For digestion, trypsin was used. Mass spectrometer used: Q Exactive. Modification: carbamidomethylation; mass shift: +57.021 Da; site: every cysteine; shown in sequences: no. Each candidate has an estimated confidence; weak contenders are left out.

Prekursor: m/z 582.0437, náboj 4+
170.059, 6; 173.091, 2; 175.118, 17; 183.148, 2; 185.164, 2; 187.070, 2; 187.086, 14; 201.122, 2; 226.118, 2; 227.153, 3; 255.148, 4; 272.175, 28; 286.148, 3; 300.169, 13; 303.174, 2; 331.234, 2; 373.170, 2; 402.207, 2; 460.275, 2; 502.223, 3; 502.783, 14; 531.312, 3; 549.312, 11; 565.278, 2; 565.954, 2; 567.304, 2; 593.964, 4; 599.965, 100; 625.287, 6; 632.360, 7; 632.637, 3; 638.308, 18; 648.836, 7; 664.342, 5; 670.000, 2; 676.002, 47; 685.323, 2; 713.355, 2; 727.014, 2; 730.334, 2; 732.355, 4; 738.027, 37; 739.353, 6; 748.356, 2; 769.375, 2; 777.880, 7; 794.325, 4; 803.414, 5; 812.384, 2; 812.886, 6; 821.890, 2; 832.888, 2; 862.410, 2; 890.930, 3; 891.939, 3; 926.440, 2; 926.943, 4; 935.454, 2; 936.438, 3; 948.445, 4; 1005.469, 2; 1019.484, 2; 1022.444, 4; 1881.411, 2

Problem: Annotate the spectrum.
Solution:
y_1 175.118
a_2 272.175
y_2-NH3 286.148
b_2 300.169
y_2 303.174
y_6-NH3 2+ 402.207
int(SREE) 502.223
y_8 2+ 502.783
y_4 549.312
y_9 2+ 567.304
y_14 3+ 599.965
y_15 3+ 638.308
y_10 2+ 648.836
y_5 664.342
y_16 3+ 676.002
y_11 2+ 713.355
y_17 3+ 738.027
y_12 2+ 777.880
y_6-NH3 803.414
y_14-NH3 2+ 890.930
y_15-NH3 2+ 948.445

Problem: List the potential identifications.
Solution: {"LWIDSREEYEAIRDFVQR": "near certain"}

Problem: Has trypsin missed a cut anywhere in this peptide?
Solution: 2 left uncut: after R6 and R13.

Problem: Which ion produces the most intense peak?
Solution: Ion y_14 3+ is the peak at m/z 599.965: the last 14 residues (SREEYEAIRDFVQR), charge 3+.

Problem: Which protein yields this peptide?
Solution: Ribonuclease G (rng, A0A0K2G8M1), residues 244 to 261.